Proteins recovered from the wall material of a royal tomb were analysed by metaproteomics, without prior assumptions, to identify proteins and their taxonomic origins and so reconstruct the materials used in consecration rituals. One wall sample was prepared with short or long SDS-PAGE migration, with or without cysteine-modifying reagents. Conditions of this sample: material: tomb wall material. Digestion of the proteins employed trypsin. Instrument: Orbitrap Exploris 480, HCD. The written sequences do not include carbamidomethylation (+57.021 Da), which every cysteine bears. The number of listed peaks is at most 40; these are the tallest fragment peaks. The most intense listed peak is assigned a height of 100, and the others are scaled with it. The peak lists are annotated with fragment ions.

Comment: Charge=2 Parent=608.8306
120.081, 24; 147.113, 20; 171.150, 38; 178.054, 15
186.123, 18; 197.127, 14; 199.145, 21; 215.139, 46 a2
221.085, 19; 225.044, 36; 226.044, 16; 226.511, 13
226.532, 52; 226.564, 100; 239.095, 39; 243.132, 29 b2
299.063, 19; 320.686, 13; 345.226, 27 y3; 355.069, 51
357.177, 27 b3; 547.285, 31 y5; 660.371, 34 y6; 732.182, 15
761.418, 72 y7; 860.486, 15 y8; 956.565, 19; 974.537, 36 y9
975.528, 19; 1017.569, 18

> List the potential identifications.
LENVTISDLGR (confidence 0.99)

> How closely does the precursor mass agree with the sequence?
Theoretical m/z 608.8302; mass error +0.6 ppm.

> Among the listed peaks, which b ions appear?
b2 and b3.